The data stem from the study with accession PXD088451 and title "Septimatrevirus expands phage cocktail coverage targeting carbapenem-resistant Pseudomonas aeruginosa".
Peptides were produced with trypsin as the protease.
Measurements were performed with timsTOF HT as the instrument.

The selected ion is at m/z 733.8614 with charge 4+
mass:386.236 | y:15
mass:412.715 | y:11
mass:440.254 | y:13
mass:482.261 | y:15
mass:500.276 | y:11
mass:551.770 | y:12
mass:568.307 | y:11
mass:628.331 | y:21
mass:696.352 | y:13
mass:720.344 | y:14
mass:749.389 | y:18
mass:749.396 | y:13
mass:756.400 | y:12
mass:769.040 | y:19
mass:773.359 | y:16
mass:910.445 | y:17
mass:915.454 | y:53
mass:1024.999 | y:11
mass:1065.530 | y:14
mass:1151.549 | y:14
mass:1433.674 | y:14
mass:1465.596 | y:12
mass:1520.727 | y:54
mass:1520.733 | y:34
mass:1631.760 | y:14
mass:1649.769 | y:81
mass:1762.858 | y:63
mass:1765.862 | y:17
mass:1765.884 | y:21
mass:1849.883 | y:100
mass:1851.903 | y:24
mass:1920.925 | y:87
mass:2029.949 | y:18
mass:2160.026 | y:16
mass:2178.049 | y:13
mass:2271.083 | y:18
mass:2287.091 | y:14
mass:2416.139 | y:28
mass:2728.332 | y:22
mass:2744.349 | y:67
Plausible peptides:
1. TSPTLQQQQASIESWQQQNPEHPAAK, probability 99%
Modifications: none; Elemental formula: C125H194N38O44; Explained intensity: 70%; Order not shown by the fragments: T1-S2, P3-L5, S14-N19, P20-H22, P23-K26
Peak identities: 386.236 [y4]; 749.396 [y7 +PEH]; 1520.727 [y13]; 1649.769 [y14 +E]; 1762.858 [y15 +I]; 1849.883 [y16 +S]; 1920.925 [y17 +A]; 1024.999 [y18++ +Q]; 769.040 [y20+++ +QQ]; 2744.349 [y24]; 915.454 [y24+++]; 500.276 [b5]; 628.331 [b6 +Q]; 551.770 [y10-NH3++]; 1631.760 [y14-H2O]; 2160.026 [y19-NH3]; 2287.091 [y20-H2O]; 2416.139 [y21-NH3]; 482.261 [b5-H2O]; 1065.530 [b10-H2O]; 440.254 [PTLQ internal]; 568.307 [PTLQQ internal]